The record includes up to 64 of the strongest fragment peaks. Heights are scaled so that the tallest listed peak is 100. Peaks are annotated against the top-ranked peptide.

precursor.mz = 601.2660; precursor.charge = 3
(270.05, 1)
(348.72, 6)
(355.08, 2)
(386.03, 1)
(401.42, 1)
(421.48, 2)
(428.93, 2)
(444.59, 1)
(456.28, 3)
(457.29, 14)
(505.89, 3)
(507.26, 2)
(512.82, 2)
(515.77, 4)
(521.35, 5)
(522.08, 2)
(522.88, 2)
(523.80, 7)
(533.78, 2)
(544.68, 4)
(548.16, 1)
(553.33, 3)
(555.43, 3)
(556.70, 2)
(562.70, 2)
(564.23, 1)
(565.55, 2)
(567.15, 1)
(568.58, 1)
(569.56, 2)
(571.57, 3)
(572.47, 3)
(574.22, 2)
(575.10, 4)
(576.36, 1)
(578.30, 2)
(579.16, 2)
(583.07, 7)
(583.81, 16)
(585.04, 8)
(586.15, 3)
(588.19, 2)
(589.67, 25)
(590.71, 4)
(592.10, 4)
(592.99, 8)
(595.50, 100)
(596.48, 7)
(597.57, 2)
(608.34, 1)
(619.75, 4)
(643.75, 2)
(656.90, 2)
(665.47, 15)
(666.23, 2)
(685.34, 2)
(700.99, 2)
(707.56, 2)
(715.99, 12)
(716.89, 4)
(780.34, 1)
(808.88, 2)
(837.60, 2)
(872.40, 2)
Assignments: y8++ at 457.29; y9++ +Q at 521.35; y11++ +C(+57.02)Q at 665.47; y12++ +T at 715.99; y14++ +GE at 808.88; precursor-H2O+++ at 595.50
Match: QGGETC(+57.02)QQGC(+57.02)PGRNPR
Confidence: 0.99
Mods: carbamidomethylation on C6 and carbamidomethylation on C10
Molecular formula: C68H112N28O26S2
Explained intensity: 43%
Peptide ends: one end was not made by the enzyme
Stretches of unproven order: Q1-G2, G3-E4, C6-Q7, G9-R16

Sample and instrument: Sample details: run type: standard; material: synthetic tryptic peptide pool. Mass spectrometer Orbitrap Fusion ETD, fragmentation CID. Fragments were measured at unit resolution, so match them within 0.5 m/z. Material: synthetic peptides.